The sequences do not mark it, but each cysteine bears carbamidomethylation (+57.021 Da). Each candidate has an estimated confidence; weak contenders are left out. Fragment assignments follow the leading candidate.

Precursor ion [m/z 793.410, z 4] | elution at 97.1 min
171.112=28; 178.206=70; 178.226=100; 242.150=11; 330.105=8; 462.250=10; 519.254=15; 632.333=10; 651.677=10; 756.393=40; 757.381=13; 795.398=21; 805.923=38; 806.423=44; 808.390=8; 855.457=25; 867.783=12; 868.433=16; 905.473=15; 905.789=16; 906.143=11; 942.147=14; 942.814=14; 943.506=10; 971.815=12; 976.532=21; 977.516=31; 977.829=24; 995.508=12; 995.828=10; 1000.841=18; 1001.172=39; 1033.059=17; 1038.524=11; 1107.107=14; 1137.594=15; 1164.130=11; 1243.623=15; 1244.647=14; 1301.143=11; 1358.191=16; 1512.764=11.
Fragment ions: 519.25: y_5 | 632.33: y_6 | 795.40: y_7 | 462.25: y_8²⁺ | 1038.52: y_9 | 1137.59: y_10 | 756.39: y_14²⁺ | 805.92: y_15²⁺ | 855.46: y_16²⁺ | 976.53: y_17²⁺ | 1033.06: y_18²⁺ | 1243.62: y_21²⁺ | 1301.14: y_22²⁺ | 867.78: y_22³⁺ | 905.47: y_23³⁺ | 1000.84: y_26³⁺ | 171.11: b_2 | 242.15: b_3 | 806.42: y_15²⁺ isotope | 1001.17: y_26³⁺ isotope
Top hit: AVASQLDCNFLK[+114.0429]VVSSSIVDKYIGESAR, probability 0.99
PTMs: a diglycine remnant of ubiquitin on K12; Molecular formula: C137H224N38O46S; Bonds covered: 16 of 27; Organism: Homo sapiens

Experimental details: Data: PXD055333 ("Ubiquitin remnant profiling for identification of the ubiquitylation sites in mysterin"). Sample from Homo sapiens. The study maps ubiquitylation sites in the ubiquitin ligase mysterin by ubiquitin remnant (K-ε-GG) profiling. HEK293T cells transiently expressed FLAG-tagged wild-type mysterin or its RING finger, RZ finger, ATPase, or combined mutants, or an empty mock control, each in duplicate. Sample details: strain: HEK293T; material: cells; genotype: mysterin ATPase mutant (K2426A/K2775A) overexpression; extract: K-ε-GG ubiquitin remnant peptide enrichment. The protease used was trypsin. Setup: Orbitrap Fusion Lumos, HCD.